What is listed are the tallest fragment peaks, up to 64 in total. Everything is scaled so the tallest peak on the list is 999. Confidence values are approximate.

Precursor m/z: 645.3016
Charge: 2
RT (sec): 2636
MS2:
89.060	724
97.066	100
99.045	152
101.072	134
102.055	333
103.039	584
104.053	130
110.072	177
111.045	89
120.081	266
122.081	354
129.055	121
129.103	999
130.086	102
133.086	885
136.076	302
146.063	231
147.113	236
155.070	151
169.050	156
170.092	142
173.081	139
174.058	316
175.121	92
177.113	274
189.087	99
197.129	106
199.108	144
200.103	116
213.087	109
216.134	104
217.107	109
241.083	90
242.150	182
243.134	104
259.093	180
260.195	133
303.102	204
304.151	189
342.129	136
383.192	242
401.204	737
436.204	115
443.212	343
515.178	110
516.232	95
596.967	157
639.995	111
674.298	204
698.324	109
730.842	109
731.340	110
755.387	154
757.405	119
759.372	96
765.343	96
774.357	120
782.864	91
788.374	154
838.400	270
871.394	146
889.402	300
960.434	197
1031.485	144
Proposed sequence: (ac)-MEETIKDPPTS
Match confidence: near certain, 99%
Formula: C54H88N12O22S | Monoisotopic mass: 1288.5857 Da | Mass error: +2.3 ppm | Matched intensity: 25% | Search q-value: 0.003 | From protein: Calcium-binding and coiled-coil domain-containing protein 2 (CALCOCO2, Q13137) | Location: 1-11 | Protein's organism: Homo sapiens | Order not fixed by the main ion series: E3-T4, I5-K6, P9-S11
Fragment annotation: 102.055: imm(E); 104.053: imm(M); 146.063: a1; 174.058: b1; 189.087: y2-H2O; 303.102: b2; 304.151: y3; 383.192: y4-H2O; 401.204: y4; 436.204: b7-H2O++; 515.178: b4-H2O; 516.232: y5; 757.405: y7; 871.394: b7-H2O; 889.402: b7

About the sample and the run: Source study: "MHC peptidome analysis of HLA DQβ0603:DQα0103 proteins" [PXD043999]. Organism(s): Homo sapiens. HLA-DQ peptides eluted from purified protein, C18 cartridge cleanup (0.1% TFA wash, 50% acetonitrile elution), nanoLC C18 60 min gradient, Q Exactive data-dependent CID MS/MS, label free. Experimental condition: material: EBV-transformed B cell line, HLA-DQ peptidome. The peptides under study were measured in the absence of a protease digestion step. The instrument was Q Exactive, and the fragmentation method was HCD.